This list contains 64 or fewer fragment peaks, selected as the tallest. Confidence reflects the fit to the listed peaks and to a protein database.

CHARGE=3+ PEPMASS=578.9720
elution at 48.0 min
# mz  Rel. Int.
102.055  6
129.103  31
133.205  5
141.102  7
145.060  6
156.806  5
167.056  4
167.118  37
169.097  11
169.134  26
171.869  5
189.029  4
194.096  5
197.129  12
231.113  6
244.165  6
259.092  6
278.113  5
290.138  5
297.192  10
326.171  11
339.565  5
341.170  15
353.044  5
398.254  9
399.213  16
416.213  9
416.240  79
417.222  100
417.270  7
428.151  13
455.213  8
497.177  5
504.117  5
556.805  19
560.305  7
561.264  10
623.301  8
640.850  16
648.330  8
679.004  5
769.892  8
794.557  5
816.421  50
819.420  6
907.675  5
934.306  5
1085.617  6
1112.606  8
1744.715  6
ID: PVEEPAPAKPASASLDR [0.90]
Chemical formula: C75H123N21O26
Share of listed intensity explained: 30%
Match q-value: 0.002
Neutral mass: 1733.894 Da
Assignments: {"immonium E": 102.055, "a2": 169.134, "b2": 197.129, "int PAK": 297.192, "b3": 326.171, "b4": 455.213, "y11++": 556.805, "b6": 623.301, "y13++": 640.850, "y6": 648.330, "y15++": 769.892, "y8": 816.421, "y16++": 819.420, "y11": 1112.606}

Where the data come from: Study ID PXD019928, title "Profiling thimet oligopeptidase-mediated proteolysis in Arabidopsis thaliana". This sample is of Arabidopsis thaliana origin. The sample: strain: Col-0; material: leaf (rosette); time: 6 weeks; extract: TCA/acetone extract, SCX peptide enrichment. The proteins underwent trypsin digestion. Acquisition instrument: Q Exactive HF-X.